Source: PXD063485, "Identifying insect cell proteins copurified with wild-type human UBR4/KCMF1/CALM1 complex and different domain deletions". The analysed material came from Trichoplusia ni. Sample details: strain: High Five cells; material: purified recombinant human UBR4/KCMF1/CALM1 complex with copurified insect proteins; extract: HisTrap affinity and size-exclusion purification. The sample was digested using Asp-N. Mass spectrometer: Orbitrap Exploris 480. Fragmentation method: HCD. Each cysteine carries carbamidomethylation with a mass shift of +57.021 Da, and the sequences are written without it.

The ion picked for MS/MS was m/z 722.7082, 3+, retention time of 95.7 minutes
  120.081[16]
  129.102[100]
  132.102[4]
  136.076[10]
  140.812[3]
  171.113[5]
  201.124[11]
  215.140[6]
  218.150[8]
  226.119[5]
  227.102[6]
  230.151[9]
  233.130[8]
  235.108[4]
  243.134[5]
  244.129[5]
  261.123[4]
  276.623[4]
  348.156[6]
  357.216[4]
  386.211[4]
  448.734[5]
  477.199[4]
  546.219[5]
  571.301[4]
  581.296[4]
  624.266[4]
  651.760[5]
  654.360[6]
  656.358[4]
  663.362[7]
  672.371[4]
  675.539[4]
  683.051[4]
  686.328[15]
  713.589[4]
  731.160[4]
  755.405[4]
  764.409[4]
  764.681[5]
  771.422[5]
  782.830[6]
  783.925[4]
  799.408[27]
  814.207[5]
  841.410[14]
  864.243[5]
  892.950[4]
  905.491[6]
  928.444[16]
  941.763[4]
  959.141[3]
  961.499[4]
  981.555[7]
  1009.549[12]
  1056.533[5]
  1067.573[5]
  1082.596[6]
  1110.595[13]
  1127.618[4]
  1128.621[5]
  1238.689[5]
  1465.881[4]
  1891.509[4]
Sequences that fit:
#1 DLWRDIPLTKSPYSEFKA: near certain, 99%
Mods: none
Share of listed intensity explained: 42%
Cleavages seen: 10 of 17
Stretches of unproven order: D1-R4, P12-Y13, S14-F16, K17-A18
Fragment ions: 120.081 [F immonium]; 136.076 [Y immonium]; 201.124 [a2+]; 218.150 [y2+]; 348.156 [int SPY]; 448.734 [b7++]; 477.199 [int PYSE]; 571.301 [b4+]; 581.296 [y5+]; 624.266 [int PYSEF]; 654.360 [b11-H2O++]; 663.362 [b11++]; 686.328 [b5+]; 799.408 [b6+]; 841.410 [y7+]; 892.950 [b15-NH3++]; 928.444 [y8+]; 981.555 [a8+]; 1009.549 [b8+]; 1056.533 [y9+]; 1082.596 [a9+]; 1110.595 [b9+]; 1238.689 [b10+]